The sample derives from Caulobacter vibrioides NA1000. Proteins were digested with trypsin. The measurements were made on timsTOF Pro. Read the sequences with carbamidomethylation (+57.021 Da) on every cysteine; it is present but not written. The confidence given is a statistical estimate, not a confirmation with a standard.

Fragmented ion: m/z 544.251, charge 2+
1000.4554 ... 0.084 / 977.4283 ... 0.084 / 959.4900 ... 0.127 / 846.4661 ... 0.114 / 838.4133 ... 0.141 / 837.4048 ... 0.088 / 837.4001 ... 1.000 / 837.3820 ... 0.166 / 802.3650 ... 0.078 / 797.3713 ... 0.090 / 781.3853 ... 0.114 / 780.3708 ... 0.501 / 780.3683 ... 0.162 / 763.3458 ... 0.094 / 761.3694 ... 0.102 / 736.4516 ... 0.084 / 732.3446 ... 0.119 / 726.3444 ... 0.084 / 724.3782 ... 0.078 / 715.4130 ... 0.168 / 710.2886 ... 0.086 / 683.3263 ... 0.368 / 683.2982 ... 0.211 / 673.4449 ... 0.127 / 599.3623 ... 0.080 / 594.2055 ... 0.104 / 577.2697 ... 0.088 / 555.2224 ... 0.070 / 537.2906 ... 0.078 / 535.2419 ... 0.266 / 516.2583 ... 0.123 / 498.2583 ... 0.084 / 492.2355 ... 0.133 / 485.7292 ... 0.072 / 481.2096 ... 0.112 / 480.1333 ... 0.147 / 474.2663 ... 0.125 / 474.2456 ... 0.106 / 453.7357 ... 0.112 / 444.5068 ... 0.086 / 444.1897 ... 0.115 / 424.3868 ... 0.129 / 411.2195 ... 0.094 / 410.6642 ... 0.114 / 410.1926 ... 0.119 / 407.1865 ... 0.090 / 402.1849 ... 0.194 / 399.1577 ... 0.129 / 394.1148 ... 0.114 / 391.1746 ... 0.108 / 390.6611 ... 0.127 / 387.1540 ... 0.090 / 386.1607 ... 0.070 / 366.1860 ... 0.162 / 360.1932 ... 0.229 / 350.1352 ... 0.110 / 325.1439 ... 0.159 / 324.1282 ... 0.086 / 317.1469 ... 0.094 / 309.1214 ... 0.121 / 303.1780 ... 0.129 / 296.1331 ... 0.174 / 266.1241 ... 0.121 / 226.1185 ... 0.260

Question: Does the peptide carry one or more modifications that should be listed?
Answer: Yes - deamidation on Q6.

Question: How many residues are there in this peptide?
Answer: It has 10 residues.

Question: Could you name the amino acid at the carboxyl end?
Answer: That is arginine (R).

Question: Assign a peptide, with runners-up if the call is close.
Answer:
1) SYGPGQ(+0.98)HGQR, probability 90%

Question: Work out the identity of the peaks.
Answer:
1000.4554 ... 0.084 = y9 / 977.4283 ... 0.084 = ? / 959.4900 ... 0.127 = ? / 846.4661 ... 0.114 = ? / 838.4133 ... 0.141 = ? / 837.4048 ... 0.088 = ? / 837.4001 ... 1.000 = y8 / 837.3820 ... 0.166 = ? / 802.3650 ... 0.078 = ? / 797.3713 ... 0.090 = ? / 781.3853 ... 0.114 = ? / 780.3708 ... 0.501 = y7 / 780.3683 ... 0.162 = ? / 763.3458 ... 0.094 = y7-NH3 / 761.3694 ... 0.102 = ? / 736.4516 ... 0.084 = ? / 732.3446 ... 0.119 = ? / 726.3444 ... 0.084 = ? / 724.3782 ... 0.078 = ? / 715.4130 ... 0.168 = ? / 710.2886 ... 0.086 = b7-H2O / 683.3263 ... 0.368 = y6 / 683.2982 ... 0.211 = ? / 673.4449 ... 0.127 = ? / 599.3623 ... 0.080 = ? / 594.2055 ... 0.104 = ? / 577.2697 ... 0.088 = ? / 555.2224 ... 0.070 = ? / 537.2906 ... 0.078 = ? / 535.2419 ... 0.266 = prec-H2O^2+ / 516.2583 ... 0.123 = ? / 498.2583 ... 0.084 = ? / 492.2355 ... 0.133 = ? / 485.7292 ... 0.072 = ? / 481.2096 ... 0.112 = ? / 480.1333 ... 0.147 = ? / 474.2663 ... 0.125 = ? / 474.2456 ... 0.106 = ? / 453.7357 ... 0.112 = ? / 444.5068 ... 0.086 = ? / 444.1897 ... 0.115 = b5-H2O / 424.3868 ... 0.129 = ? / 411.2195 ... 0.094 = ? / 410.6642 ... 0.114 = ? / 410.1926 ... 0.119 = ? / 407.1865 ... 0.090 = ? / 402.1849 ... 0.194 = ? / 399.1577 ... 0.129 = ? / 394.1148 ... 0.114 = ? / 391.1746 ... 0.108 = ? / 390.6611 ... 0.127 = ? / 387.1540 ... 0.090 = ? / 386.1607 ... 0.070 = ? / 366.1860 ... 0.162 = ? / 360.1932 ... 0.229 = y3 / 350.1352 ... 0.110 = ? / 325.1439 ... 0.159 = ? / 324.1282 ... 0.086 = int(GQ(+0.98)H) / 317.1469 ... 0.094 = ? / 309.1214 ... 0.121 = ? / 303.1780 ... 0.129 = y2 / 296.1331 ... 0.174 = ? / 266.1241 ... 0.121 = ? / 226.1185 ... 0.260 = ?

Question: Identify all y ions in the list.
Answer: y2, y3, y6, y7, y8 and y9.

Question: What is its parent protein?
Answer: Small ribosomal subunit protein uS4 (rpsD, B8H053), residues 31 to 40.

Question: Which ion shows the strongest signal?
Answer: Ion: y8. m/z: 837.4001. Corresponds to the last 8 residues (GPGQHGQR), charge 1+.